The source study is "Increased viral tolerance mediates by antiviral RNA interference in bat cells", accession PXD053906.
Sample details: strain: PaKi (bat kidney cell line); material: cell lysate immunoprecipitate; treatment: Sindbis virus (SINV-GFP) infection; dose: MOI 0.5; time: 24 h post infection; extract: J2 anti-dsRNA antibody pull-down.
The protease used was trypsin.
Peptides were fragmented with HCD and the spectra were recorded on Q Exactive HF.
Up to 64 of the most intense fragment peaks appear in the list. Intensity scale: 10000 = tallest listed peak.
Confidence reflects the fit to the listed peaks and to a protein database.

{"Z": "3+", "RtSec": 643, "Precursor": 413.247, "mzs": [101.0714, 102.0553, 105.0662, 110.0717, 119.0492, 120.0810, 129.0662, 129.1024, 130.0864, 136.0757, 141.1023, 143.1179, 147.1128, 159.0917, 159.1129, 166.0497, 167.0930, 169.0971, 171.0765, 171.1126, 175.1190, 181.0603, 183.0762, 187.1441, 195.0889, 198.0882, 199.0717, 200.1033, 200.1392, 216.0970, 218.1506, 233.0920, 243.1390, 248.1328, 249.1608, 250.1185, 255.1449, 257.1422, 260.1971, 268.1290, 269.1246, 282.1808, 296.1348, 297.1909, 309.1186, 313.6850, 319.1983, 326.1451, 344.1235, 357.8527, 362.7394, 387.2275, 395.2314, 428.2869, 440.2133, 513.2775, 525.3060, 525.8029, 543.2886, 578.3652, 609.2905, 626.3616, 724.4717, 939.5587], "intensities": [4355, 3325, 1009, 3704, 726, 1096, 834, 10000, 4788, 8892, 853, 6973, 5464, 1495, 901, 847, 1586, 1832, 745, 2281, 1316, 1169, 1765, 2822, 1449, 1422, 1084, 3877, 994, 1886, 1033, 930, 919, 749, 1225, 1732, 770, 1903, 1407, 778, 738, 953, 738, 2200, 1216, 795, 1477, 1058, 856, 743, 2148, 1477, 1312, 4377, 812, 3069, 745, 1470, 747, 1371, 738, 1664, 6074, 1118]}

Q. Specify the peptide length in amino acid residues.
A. It has 12 residues.

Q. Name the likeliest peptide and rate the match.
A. VAQSQPAKPALK (prob. 99%)

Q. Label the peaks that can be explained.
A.
101.0714,Imm-Q
129.1024,y1-H2O
130.0864,y1-NH3
143.1179,a2
147.1128,y1
171.1126,b2
260.1971,y2
282.1808,PAL internal
297.1909,PAK internal
362.7394,y7^2
428.2869,y4
525.3060,y10-H2O^2
525.8029,y10-NH3^2
578.3652,PAKPAL internal
724.4717,y7
939.5587,y9

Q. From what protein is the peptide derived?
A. Double-stranded RNA-binding protein Staufen homolog 1 (PAL_GLEAN10024452, L5K0J5), residues 450 to 461.